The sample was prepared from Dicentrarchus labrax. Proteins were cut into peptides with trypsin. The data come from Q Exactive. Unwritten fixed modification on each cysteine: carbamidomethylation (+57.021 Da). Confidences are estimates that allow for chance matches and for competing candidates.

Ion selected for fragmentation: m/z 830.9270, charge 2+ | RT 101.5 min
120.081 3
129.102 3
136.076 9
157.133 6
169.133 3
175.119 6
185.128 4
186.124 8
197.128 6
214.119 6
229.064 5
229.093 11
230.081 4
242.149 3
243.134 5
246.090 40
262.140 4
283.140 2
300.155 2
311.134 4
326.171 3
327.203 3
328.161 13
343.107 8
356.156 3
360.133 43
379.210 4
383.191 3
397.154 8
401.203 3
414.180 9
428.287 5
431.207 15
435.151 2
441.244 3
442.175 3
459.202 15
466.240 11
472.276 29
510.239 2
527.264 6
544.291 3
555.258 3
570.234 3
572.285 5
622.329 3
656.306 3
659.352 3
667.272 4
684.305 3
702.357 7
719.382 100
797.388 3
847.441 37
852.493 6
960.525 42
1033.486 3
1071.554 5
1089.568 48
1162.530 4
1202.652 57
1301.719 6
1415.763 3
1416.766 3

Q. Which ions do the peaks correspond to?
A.
y1 +R: 175.12
y3 +GF: 379.21
y4 +S: 466.24
y6 +GV: 622.33
y7 +P: 719.38
y8 +Q: 847.44
y9 +L: 960.53
y10 +E: 1089.57
y11 +L: 1202.65
y12 +V: 1301.72
y13 +N: 1415.76
b2 +MN: 246.09
b3 +N: 360.13
b4 +V: 459.20
b5 +L: 572.29
y7-NH3: 702.36
y10-H2O: 1071.55
b2-NH3: 229.06
b3-NH3: 343.11
b4-NH3: 442.18
b5-NH3: 555.26
b6-NH3: 684.31
b7-NH3: 797.39
a4: 431.21
a5: 544.29
int NV-CO: 186.12
int NV: 214.12
int NN: 229.09
int LQ: 242.15
int LE: 243.13
int QPG: 283.14
int NVL: 327.20
int NNV: 328.16
int NNVL: 441.24
F immonium: 120.08
y13 iso1: 1416.77

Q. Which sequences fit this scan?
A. MNNVLELQPGVSGFR [very high]

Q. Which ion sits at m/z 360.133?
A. The ion at m/z 360.133 is b3, corresponding to the first 3 residues (MNN), charge 1+.

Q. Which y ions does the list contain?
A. y1, y3, y4, y6, y7, y8, y9, y10, y11, y12 and y13.

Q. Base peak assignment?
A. m/z 719.382 corresponds to y7, i.e. the last 7 residues (PGVSGFR), charge 1+.

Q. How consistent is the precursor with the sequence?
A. The error is -0.5 ppm, given a calculated m/z of 830.9274.